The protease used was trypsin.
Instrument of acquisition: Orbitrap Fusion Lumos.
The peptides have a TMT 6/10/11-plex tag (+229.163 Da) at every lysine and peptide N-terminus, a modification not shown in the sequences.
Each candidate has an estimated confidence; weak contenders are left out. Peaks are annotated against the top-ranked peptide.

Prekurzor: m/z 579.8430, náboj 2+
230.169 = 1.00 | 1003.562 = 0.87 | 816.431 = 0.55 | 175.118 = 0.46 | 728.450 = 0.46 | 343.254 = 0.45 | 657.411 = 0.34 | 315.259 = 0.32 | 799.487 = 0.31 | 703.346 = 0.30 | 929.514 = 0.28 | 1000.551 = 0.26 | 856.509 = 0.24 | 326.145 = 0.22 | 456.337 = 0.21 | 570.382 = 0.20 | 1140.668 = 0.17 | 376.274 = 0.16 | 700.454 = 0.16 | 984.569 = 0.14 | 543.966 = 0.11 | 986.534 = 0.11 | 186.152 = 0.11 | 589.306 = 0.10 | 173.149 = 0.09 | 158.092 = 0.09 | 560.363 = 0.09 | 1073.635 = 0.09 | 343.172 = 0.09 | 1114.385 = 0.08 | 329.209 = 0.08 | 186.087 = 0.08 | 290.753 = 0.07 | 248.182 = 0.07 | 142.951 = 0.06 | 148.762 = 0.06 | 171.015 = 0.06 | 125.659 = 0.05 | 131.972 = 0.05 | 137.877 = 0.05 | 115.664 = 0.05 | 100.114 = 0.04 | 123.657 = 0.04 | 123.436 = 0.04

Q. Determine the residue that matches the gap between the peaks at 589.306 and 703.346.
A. The gap comes to 114.040. The residue that fits is asparagine (N), residue mass 114.043.

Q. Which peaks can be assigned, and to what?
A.
- y1-NH3, 158.092
- y1, 175.118
- int(GQ), 186.087
- intact tag, 230.169
- a1, 315.259
- y3-NH3, 343.172
- b1, 343.254
- b2, 456.337
- b3, 570.382
- y6, 589.306
- b4, 657.411
- a5, 700.454
- y7, 703.346
- b5, 728.450
- b6, 799.487
- y8, 816.431
- b7, 856.509
- b8, 984.569

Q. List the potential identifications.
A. LLNSAAGQR - 99%